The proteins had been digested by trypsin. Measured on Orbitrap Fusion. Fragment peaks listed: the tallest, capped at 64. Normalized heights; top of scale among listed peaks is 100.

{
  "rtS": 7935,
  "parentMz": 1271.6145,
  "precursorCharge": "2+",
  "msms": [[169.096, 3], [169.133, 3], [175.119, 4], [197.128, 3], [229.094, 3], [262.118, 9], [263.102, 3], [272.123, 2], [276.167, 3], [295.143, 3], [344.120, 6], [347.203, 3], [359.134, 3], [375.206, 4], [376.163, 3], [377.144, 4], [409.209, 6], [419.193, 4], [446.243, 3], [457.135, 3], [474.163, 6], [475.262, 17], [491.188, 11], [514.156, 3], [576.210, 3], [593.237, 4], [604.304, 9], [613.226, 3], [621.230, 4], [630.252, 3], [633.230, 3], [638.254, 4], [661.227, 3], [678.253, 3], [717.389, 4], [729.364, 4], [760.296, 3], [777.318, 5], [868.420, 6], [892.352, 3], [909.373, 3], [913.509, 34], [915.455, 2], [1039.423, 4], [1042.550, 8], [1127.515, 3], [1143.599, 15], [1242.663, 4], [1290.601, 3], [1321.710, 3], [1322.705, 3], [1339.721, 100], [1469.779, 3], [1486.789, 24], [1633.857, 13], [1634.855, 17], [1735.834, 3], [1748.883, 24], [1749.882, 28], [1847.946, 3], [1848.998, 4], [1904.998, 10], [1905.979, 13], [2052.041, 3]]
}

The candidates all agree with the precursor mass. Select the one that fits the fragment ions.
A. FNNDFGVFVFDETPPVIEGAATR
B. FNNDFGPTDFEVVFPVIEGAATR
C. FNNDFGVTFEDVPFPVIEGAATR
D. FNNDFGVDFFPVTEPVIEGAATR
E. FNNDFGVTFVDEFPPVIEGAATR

Which one? D, FNNDFGVDFFPVTEPVIEGAATR. Totals of matched b and y ions: 15 for A, 14 for B, 15 for C, 21 for D and 15 for E.

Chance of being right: 0.98
Identified fragments: 175.119 = y1 | 276.167 = y2 | 347.203 = y3 | 475.262 = y5 | 604.304 = y6 | 717.389 = y7 | 913.509 = y9 | 1042.550 = y10 | 1143.599 = y11 | 1242.663 = y12 | 1339.721 = y13 | 1486.789 = y14 | 1633.857 = y15 | 1748.883 = y16 | 1847.946 = y17 | 2052.041 = y19 | 262.118 = b2 | 376.163 = b3 | 491.188 = b4 | 638.254 = b5 | 909.373 = b8 | 1321.710 = y13-18 | 1322.705 = y13-17 | 359.134 = b3-17 | 474.163 = b4-17 | 621.230 = b5-17 | 678.253 = b6-17 | 777.318 = b7-17 | 892.352 = b8-17 | 1039.423 = b9-17 | 169.133 = PV-28 internal | 197.128 = PV internal | 229.094 = NN internal | 263.102 = DF internal | 272.123 = GVD internal | 295.143 = FF internal | 344.120 = NND internal | 377.144 = NDF internal | 419.193 = DFGV internal | 1634.855 = y15 iso1 | 1749.882 = y16 iso1